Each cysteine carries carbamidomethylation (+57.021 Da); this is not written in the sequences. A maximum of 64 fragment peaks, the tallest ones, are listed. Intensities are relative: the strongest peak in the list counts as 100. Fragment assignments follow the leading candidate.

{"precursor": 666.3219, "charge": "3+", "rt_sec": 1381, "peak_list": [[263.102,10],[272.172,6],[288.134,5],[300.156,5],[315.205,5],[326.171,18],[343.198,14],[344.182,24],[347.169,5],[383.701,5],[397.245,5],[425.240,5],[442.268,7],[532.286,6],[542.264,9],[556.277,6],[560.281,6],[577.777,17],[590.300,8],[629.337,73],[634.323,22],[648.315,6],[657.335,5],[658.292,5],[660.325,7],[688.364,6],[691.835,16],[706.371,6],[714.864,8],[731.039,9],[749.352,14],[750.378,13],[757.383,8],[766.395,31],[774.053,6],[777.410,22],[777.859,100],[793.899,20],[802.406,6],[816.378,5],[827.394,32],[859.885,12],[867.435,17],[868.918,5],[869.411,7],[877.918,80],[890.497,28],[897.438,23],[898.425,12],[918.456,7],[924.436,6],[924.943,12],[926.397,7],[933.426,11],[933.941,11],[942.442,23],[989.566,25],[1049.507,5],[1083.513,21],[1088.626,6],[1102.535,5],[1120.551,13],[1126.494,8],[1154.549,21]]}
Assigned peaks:
347.169  y3 +DGR
532.286  y5 +GK
629.337  y6 +P
766.395  y7 +H
383.701  y7++
897.438  y8 +M
1083.513  y9 +W
542.264  y9++
1154.549  y10 +A
577.777  y10++
634.323  y11++ +I
691.835  y12++ +D
749.352  y13++ +D
777.859  y14++ +G
827.394  y15++ +V
877.918  y16++ +T
942.442  y17++ +E
344.182  b3 +IET
868.918  y16-H2O++
869.411  y16-NH3++
933.426  y17-H2O++
326.171  b3-H2O
425.240  b4-H2O
660.325  precursor-H2O+++
300.156  DIA internal
Sequences that fit:
1) IETVGDDIAWMHPGKDGR, 99%
Calculated monoisotopic mass: 1995.9473 Da; Matched intensity: 61%; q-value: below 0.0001; From protein: Phosphoenolpyruvate carboxykinase [GTP] (pckG, A0AAE6KWQ7); Residues: 282-299; Residues whose order the peaks leave open: G14-K15, D16-R18

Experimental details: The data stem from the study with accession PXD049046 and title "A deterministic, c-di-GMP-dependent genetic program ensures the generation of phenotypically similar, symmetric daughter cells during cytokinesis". Sample: Myxococcus xanthus. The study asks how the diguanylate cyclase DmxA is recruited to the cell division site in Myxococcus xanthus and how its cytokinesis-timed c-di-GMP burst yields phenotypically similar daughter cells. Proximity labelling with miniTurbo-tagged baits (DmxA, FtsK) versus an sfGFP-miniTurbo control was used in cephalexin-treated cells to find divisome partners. Digestion was done with trypsin. Spectra were acquired by HCD fragmentation; the instrument was Orbitrap Exploris 480.